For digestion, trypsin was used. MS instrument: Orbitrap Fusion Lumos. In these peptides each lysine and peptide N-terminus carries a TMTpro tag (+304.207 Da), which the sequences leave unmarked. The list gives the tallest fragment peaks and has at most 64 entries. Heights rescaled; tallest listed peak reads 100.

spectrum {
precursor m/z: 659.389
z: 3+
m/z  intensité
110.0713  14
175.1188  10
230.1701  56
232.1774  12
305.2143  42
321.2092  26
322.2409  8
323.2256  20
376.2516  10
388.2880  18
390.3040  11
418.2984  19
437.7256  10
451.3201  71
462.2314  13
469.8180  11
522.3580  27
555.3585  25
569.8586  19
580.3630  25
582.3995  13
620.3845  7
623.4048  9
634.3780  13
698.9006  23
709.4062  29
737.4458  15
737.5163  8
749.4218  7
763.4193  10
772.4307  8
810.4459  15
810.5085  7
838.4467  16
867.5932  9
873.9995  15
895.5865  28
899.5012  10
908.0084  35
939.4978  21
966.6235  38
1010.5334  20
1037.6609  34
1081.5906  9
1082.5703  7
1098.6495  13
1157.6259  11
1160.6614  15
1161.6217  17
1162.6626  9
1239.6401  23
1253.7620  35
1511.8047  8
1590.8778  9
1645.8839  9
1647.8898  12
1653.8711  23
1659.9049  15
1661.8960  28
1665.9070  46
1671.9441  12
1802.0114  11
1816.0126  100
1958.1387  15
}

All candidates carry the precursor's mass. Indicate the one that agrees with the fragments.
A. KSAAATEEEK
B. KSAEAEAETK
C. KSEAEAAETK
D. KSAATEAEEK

Choose A, KSAAATEEEK. Tally of matched b and y ions: 15 for A, 6 for B, 4 for C and 12 for D.

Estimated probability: 99%
Interpreted peaks: 451.3201 (y(1) +K); 580.3630 (y(2) +E); 709.4062 (y(3) +E); 838.4467 (y(4) +E); 939.4978 (y(5) +T); 1010.5334 (y(6) +A); 1239.6401 (y(9) +SAA); 737.5163 (b(1) +K); 895.5865 (b(3) +SA); 966.6235 (b(4) +A); 1037.6609 (b(5) +A); 569.8586 (b(6) 2+ +T); 634.3780 (b(7) 2+ +E); 698.9006 (b(8) 2+ +E); 763.4193 (b(9) 2+ +E); 867.5932 (a(3)); 305.2143 (intact tag)